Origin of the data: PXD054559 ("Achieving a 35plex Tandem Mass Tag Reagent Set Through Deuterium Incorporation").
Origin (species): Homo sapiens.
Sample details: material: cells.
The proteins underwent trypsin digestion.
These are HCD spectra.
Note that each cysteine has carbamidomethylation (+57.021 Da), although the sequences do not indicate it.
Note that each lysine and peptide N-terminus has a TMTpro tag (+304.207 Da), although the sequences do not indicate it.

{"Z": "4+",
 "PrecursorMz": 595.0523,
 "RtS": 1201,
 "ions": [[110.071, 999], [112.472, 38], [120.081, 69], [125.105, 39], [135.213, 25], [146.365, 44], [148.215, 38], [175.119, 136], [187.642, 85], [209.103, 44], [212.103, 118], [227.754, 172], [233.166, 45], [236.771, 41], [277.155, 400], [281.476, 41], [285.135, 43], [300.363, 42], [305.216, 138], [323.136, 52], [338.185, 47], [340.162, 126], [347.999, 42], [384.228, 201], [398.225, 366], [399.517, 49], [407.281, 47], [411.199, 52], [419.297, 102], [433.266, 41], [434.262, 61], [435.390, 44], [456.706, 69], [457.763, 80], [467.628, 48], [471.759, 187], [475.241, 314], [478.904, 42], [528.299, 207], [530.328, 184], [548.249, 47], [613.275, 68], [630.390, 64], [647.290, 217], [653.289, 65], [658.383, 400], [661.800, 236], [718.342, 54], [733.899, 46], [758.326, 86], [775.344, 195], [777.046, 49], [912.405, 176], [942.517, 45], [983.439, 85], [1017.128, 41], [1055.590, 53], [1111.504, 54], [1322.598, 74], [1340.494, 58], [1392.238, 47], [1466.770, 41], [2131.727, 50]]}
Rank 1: PQQHFLPNQAHQGDHYR
Confidence: almost certain
Not ruled out: nothing close
PTMs: only the fixed ones | Matched intensity: 69% | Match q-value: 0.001 | Precursor neutral mass: 2376.180 Da
Identified fragments:
mz,ion
110.07,imm(H)
120.08,imm(F)
175.12,y1
209.10,internal AH
212.10,internal PN
285.14,internal HF
305.22,cleaved tag
338.19,y2
340.16,internal PNQ
398.23,b4^2
411.20,internal PNQA
456.71,y7^2
471.76,b5^2
475.24,y3
528.30,b6^2
530.33,b2
613.28,y10^2
630.39,a3
647.29,y5
653.29,y11-NH3^2
658.38,b3
661.80,y11^2
718.34,y12^2
758.33,y6-NH3
775.34,y6
912.41,y7
942.52,b5
983.44,y8
1055.59,b6
1111.50,y9
1322.60,y11